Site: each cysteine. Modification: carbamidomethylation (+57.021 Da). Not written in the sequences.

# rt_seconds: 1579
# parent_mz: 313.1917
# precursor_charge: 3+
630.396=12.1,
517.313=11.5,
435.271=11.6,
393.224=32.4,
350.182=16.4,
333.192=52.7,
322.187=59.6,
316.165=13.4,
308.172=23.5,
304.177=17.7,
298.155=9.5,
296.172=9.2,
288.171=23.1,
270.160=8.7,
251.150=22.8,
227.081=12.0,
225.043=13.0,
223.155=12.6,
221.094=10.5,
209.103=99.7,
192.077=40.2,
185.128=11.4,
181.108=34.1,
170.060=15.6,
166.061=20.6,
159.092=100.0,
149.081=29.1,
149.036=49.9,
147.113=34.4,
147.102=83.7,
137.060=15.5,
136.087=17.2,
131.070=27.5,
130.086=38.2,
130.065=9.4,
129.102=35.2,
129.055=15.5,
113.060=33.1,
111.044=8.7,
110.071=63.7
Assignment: VAHLAIWK
P(correct): 0.99
Lower-ranked matches: none close
Elemental formula: C46H72N12O9 | Theoretical neutral mass: 936.5545 Da | Matched intensity: 42% | Bonds covered: 4 of 7 | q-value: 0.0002 | Order not fixed by the main ion series: V1-H3, A5-I6
Interpreted peaks:
mz,ion
159.092,imm W
110.071,imm H
322.187,internal-AHL
333.192,y2
130.086,y1-NH3
129.102,y1-H2O
147.113,y1
393.224,internal-AHLA
308.172,b3
316.165,y2-NH3
630.396,y5
435.271,internal-HLAI
517.313,y4

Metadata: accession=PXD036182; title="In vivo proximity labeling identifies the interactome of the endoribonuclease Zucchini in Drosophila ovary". The biological material was derived from Drosophila melanogaster. The sample: material: ovary; extract: streptavidin-enriched biotinylated peptides. Digestion was done with trypsin. The instrument was Orbitrap Eclipse, and the fragmentation method was HCD.